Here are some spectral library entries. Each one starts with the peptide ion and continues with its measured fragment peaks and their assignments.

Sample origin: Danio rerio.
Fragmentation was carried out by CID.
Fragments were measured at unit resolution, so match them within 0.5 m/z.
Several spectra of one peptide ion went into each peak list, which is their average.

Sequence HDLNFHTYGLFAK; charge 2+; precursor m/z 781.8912
252.60	18	?
366.00	10	b3
536.00	13	?
590.00	12	?
599.40	10	?
600.00	22	?
600.40	10	?
627.00	12	b5
651.60	11	?
655.60	16	?
656.00	15	y11^2+
664.60	14	?
665.00	10	?
666.00	13	?
673.00	19	?
673.60	23	?
685.60	10	?
698.00	12	?
699.60	19	?
700.00	11	?
700.40	12	?
706.00	24	?
706.40	19	?
708.60	39	b12^2+
709.00	26	?
709.40	10	?
713.20	32	y12^2+
713.60	18	?
714.80	10	?
723.20	12	?
728.00	13	?
742.20	12	?
742.60	13	?
763.60	12	?
764.00	18	?
764.60	21	?
765.00	13	?
765.60	12	?
766.00	11	?
772.00	20	?
772.60	94	?
773.20	100	prec-18^2+
773.60	53	?
774.00	28	?
774.60	28	?
775.60	10	?
848.00	14	?
918.20	10	?
936.20	16	y8
937.20	16	?
938.20	10	?
939.40	10	?
1028.20	14	b8
1083.40	15	y9
1084.20	16	?
1085.40	15	?
1087.20	12	?
1180.40	10	b10-18 or y10-17
1197.40	15	y10
1198.40	23	b10
1199.40	21	b10 M+1
1310.60	19	y11
1311.40	21	?
1312.40	12	?
Probability: 99%